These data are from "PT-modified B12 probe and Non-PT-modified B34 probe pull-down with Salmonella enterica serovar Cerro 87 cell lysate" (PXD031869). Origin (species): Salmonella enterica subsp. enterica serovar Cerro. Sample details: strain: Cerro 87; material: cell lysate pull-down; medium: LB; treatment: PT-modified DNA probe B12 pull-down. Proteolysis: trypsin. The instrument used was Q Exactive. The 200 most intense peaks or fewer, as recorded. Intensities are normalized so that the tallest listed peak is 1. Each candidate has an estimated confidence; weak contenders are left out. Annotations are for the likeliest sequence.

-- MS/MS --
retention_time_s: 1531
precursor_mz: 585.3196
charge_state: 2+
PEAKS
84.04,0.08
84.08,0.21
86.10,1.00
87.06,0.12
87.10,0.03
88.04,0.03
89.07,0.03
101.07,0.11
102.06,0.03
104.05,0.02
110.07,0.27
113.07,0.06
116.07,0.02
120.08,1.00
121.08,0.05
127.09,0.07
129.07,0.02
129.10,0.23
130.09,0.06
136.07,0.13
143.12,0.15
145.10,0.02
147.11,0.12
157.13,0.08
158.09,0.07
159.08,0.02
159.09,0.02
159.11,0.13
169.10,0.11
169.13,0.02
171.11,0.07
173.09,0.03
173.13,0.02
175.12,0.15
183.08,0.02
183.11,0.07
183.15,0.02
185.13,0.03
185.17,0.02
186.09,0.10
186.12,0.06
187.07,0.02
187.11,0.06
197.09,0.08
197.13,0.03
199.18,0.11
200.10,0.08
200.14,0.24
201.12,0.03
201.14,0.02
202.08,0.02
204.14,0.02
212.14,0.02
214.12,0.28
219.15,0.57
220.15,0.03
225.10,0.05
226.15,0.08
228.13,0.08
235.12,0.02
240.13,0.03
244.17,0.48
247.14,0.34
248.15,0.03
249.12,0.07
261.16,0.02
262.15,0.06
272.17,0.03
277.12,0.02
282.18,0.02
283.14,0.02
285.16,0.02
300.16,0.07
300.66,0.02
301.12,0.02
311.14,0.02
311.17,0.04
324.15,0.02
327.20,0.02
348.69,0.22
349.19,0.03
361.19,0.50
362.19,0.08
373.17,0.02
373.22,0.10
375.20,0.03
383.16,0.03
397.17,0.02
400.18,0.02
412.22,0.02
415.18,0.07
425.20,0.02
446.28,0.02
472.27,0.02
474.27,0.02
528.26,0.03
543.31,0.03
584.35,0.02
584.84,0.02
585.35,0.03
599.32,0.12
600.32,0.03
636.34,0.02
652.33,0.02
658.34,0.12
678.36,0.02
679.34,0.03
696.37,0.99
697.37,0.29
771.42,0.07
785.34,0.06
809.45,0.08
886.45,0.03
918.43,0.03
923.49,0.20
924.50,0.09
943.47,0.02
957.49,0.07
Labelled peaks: 175.12 -> y1+ | 272.17 -> y2+ | 373.22 -> y3+ | 599.32 -> y5+ | 300.16 -> y5++ | 696.37 -> y6+ | 348.69 -> y6++ | 809.45 -> y7+ | 923.49 -> y8+ | 247.14 -> b2+ | 361.19 -> b3+ | 474.27 -> b4+ | 158.09 -> y1-NH3+ | 678.36 -> y6-H2O+ | 679.34 -> y6-NH3+ | 219.15 -> a2+ | 446.28 -> a4+ | 186.12 -> int. VN-CO | 200.14 -> int. NL-CO | 214.12 -> int. VN | 228.13 -> int. NL | 324.15 -> int. PPE | 327.20 -> int. VNL | 84.04 -> Imm-E-H2O | 86.10 -> Imm-L/I | 87.06 -> Imm-N | 102.06 -> Imm-E | 120.08 -> Imm-F | 87.10 -> Imm-L/I iso1 | 121.08 -> Imm-F iso1 | 201.14 -> int. NL-CO iso1 | 220.15 -> a2+ iso1 | 248.15 -> b2+ iso1 | 300.66 -> y5++ iso1 | 349.19 -> y6++ iso1 | 362.19 -> b3+ iso1 | 600.32 -> y5+ iso1 | 697.37 -> y6+ iso1 | 924.50 -> y8+ iso1
Proposed peptides:
1) FVNLPPETPR, 0.99
Mods: none
Calculated mass: 1168.6241 Da
Explained intensity: 61%
Cleavages seen: 7 of 9
Neutral mass: 1168.625 Da